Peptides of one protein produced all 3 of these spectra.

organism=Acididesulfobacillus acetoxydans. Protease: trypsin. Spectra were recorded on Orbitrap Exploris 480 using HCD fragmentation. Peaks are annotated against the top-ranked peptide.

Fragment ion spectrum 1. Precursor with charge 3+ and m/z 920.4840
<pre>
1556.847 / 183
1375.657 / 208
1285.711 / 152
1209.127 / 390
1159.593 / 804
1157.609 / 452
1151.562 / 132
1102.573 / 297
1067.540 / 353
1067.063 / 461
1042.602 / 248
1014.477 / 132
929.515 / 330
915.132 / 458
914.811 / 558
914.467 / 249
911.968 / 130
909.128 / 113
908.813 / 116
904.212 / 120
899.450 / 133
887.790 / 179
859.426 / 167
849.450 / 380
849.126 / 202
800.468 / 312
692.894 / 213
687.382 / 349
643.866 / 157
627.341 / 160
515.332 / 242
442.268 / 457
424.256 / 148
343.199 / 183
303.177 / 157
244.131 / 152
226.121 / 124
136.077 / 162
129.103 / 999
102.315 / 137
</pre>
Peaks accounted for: y_2 303.177; y_4 515.332; y_6 687.382; y_7 800.468; y_8 929.515; y_9 1042.602; y_10 1157.609; y_11 1285.711; y_12++ 692.894; y_14 1556.847; y_19++ 1067.063; y_20++ 1102.573; y_21++ 1159.593; y_22++ 1209.127; b_3 343.199; b_4 442.268; b_6 627.341; b_13 1375.657; b_16++ 859.426; b_4-H2O 424.256; p-H2O+++ 914.467; p-NH3+++ 914.811; internal DK 244.131; imm Y 136.077
Peptide call: VDKVNAGENYIGDVKDIELGDLVQR (firm, 99%)

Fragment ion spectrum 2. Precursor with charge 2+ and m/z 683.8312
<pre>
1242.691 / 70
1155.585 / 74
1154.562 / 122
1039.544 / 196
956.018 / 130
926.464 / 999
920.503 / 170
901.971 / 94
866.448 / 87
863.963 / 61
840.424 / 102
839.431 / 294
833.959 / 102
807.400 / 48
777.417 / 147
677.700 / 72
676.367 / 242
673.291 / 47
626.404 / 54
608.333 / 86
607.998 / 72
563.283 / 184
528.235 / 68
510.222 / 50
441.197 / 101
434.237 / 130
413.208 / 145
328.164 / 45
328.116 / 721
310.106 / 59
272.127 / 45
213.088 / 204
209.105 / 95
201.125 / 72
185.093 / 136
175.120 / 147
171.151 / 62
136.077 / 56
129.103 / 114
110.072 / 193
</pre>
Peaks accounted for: y_1 175.120; y_4 434.237; y_5 563.283; y_6 676.367; y_7 839.431; y_8 926.464; y_9 1039.544; b_2 213.088; b_3 328.116; b_4 441.197; b_5 528.235; b_3-H2O 310.106; b_5-H2O 510.222; b_6-H2O 673.291; a_2 185.093; a_4 413.208; internal IS 201.125; imm Y 136.077
Peptide call: DPDISYIEASTR (firm, 99%)

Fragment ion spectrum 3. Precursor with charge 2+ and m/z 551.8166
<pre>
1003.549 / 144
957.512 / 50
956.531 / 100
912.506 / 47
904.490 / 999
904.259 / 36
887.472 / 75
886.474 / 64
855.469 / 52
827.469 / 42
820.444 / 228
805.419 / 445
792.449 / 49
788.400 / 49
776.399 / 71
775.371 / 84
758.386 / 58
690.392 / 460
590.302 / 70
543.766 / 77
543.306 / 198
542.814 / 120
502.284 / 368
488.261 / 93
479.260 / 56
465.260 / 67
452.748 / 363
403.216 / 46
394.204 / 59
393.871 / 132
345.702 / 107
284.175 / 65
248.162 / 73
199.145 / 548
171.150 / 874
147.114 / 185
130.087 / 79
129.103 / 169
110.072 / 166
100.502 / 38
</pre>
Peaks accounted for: y_1 147.114; y_2 248.162; y_6 690.392; y_6++ 345.702; y_7 805.419; y_7++ 403.216; y_8 904.490; y_8++ 452.748; y_9 1003.549; y_9++ 502.284; b_2 199.145; b_8 855.469; b_9 956.531; y_1-H2O 129.103; y_1-NH3 130.087; y_7-NH3 788.400; y_7-H2O++ 394.204; y_8-H2O 886.474; y_8-NH3 887.472; a_2 171.150; p-H2O++ 542.814; p-NH3++ 543.306
Peptide call: VVVDTRNATK (firm, 99%)

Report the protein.
UDP-N-acetyl-D-glucosamine 6-dehydrogenase (DEACI_0263, A0A8S0XUQ6).

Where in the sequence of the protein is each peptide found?
VDKVNAGENYIGDVKDIELGDLVQR (62-86), DPDISYIEASTR (117-128), VVVDTRNATK (430-439).

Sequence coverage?
Covered residues: 47/451 (10%).